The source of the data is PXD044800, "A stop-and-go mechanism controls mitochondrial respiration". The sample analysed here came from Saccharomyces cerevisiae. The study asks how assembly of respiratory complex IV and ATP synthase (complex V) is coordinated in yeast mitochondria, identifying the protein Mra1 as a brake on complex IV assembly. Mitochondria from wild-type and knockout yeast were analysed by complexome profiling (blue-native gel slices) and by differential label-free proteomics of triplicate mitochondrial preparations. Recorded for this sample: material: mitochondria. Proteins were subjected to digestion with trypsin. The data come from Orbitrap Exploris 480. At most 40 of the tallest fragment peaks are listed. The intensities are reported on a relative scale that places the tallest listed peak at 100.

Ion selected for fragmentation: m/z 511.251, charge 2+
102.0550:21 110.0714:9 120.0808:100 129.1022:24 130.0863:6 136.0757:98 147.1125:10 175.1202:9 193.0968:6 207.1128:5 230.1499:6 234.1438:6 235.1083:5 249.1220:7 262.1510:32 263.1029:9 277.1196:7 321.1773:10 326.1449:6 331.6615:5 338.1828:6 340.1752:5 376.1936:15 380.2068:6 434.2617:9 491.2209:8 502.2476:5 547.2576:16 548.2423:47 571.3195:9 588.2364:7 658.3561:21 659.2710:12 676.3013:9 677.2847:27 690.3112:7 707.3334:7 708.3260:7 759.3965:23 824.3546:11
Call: (+27.99)-AYTSHLSSK [fairly high]
Modified residues: formylation on the N-terminus
Chemical formula: C44H68N12O16
Monoisotopic mass: 1020.4876 Da
Cleavages seen: 7 of 8
From protein: Cytochrome b-c1 complex subunit 10, mitochondrial (QCR10, P37299)
Protein positions: 2-10
Protein's organism: Saccharomyces cerevisiae
Fragment annotation:
102.0550 21 ?
110.0714 9 imm(H)
120.0808 100 ?
129.1022 24 y1-H2O
130.0863 6 y1-NH3
136.0757 98 imm(Y)
147.1125 10 y1
175.1202 9 ?
193.0968 6 ?
207.1128 5 ?
230.1499 6 ?
234.1438 6 y2
235.1083 5 a2
249.1220 7 ?
262.1510 32 ?
263.1029 9 b2
277.1196 7 ?
321.1773 10 y3
326.1449 6 internal TSH
331.6615 5 ?
338.1828 6 internal SHL
340.1752 5 ?
376.1936 15 ?
380.2068 6 y7(2+)
434.2617 9 y4
491.2209 8 ?
502.2476 5 p-H2O(2+)
547.2576 16 ?
548.2423 47 ?
571.3195 9 y5
588.2364 7 b5
658.3561 21 y6
659.2710 12 ?
676.3013 9 ?
677.2847 27 ?
690.3112 7 ?
707.3334 7 ?
708.3260 7 ?
759.3965 23 y7
824.3546 11 ?